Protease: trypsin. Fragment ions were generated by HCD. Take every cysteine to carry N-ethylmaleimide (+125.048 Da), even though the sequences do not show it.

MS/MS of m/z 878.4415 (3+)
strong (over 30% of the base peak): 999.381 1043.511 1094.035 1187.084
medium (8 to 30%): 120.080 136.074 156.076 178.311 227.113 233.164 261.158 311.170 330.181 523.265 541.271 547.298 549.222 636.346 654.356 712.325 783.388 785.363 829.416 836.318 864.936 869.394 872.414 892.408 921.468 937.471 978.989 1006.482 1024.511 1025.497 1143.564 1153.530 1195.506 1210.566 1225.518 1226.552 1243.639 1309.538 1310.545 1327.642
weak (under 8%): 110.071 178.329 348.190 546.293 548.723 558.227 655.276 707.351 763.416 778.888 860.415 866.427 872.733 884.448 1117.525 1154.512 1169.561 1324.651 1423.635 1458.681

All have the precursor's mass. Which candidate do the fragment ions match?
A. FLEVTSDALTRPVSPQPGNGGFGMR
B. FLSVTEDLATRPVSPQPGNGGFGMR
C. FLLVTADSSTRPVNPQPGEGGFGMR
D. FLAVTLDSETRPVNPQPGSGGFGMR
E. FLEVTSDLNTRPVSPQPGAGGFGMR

Option B. How many b and y ions does each candidate match? 9 for A, 14 for B, 4 for C, 6 for D and 6 for E.

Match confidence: high
Explained peaks: 120.080 imm F, 233.164 a2, 261.158 b2, 330.181 b3-H2O, 348.190 b3, 778.888 y15++, 829.416 y16++, 864.936 y17++, 892.408 y9, 921.468 y18++, 978.989 y19++, 1025.497 b20-NH3++, 1043.511 y20++, 1094.035 y21++, 1117.525 y11, 1143.564 y22++, 1187.084 y23++, 1243.639 y24++